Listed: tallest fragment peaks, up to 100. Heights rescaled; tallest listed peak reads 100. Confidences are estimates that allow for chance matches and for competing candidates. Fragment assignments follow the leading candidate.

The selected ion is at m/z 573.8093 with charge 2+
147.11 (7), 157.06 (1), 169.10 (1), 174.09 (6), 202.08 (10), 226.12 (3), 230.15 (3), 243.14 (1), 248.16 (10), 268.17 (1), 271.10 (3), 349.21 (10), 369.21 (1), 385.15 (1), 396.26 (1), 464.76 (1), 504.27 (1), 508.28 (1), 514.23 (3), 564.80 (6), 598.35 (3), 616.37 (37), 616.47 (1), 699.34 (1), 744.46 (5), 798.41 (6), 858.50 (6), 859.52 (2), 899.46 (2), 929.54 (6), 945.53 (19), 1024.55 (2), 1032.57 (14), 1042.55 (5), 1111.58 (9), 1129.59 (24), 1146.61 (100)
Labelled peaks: 147.11 y1, 248.16 y2, 349.21 y3, 616.37 y6, 744.46 y7, 858.50 y8, 945.53 y9, 1032.57 y10, 202.08 b2, 699.34 b7, 798.41 b8, 899.46 b9, 230.15 y2-H2O, 598.35 y6-H2O, 464.76 y9-NH3(2+), 508.28 y10-NH3(2+), 271.10 b3-H2O, 385.15 b4-H2O, 514.23 b5-NH3, 174.09 a2, 564.80 parent-H2O(2+), 1146.61 parent, 169.10 internal PA, 243.14 internal NK, 268.17 internal PAV, 369.21 internal PAVT, 396.26 internal KPAV
Ranking:
1. NSSNKPAVTTK (prob. 99%)
Modified residues: none | Formula: C47H83N15O18 | Calculated mass: 1145.6041 Da | Mass error: -0.0 ppm | Cleavages seen: 9 of 10 | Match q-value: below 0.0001 | Source protein: Nucleolar and coiled-body phosphoprotein 1 (NOLC1, Q14978) | Location: 386-396 | Observed mass: 1145.604 Da | Order taken from the database: P6-A7

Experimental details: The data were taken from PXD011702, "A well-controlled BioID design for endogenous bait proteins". Organism: Homo sapiens. Experimental condition: strain: HCT116; material: cells; treatment: doxorubicin and biotin; dose: doxorubicin 1 µM; biotin 50 µM; time: 24 h; medium: McCoy's 5A with dialyzed FBS; extract: streptavidin enrichment of biotinylated proteins. Proteins were digested with trypsin. Which instrument? Q Exactive. The peak lists were processed by MaxQuant, which moves fragments of known charge to their 1+ m/z.